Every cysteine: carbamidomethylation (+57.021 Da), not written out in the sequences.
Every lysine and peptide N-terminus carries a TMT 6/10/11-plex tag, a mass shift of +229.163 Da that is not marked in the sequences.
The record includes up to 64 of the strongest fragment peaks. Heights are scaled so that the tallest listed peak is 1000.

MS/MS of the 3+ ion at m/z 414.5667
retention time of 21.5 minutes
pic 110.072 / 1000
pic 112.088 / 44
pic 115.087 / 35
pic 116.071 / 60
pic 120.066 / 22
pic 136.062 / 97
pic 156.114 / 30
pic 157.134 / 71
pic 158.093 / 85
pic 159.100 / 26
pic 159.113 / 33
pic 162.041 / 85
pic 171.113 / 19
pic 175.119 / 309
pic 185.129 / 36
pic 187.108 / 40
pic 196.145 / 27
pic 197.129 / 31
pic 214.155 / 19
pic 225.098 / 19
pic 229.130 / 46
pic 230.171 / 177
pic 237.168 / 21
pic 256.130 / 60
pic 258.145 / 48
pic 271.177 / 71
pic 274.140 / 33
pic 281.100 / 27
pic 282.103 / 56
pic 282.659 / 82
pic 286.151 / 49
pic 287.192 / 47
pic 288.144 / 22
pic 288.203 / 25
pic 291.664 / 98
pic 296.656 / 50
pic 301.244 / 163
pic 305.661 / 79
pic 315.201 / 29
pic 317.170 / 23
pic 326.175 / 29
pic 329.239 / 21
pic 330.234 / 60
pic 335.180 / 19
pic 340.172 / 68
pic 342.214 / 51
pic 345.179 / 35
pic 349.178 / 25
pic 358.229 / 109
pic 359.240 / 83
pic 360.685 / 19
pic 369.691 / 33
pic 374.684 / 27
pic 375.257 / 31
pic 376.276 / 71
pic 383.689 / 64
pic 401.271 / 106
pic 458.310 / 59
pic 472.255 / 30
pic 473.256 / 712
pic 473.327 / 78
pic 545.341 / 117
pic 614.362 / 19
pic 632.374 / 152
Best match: GADHSSVAIR [99%]
Neutral mass: 1240.678 Da | Order taken from the database: none
Ion assignments: 110.072 [immonium H], 112.088 [immonium R-NH3], 157.134 [AI-CO internal], 158.093 [y1-NH3], 159.113 [SV-CO internal], 171.113 [VA internal], 175.119 [y1], 185.129 [AI internal], 187.108 [SV internal], 225.098 [HS internal], 230.171 [whole tag], 256.130 [SSV-H2O internal], 258.145 [SVA internal], 271.177 [y2-NH3], 274.140 [SSV internal], 287.192 [b1], 288.203 [y2], 296.656 [b4-H2O²⁺], 305.661 [b4²⁺], 330.234 [a2], 340.172 [b5-H2O²⁺], 342.214 [y3-NH3], 345.179 [SSVA internal], 349.178 [b5²⁺], 358.229 [b2], 359.240 [y3], 383.689 [b6-H2O²⁺], 458.310 [y4], 473.256 [b3], 545.341 [y5], 614.362 [y6-H2O], 632.374 [y6]

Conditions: The sample comes from Mus musculus. Recorded for this sample: material: skeletal muscle. The proteins were cleaved with trypsin. The mass spectrometer used for acquisition was Q Exactive HF.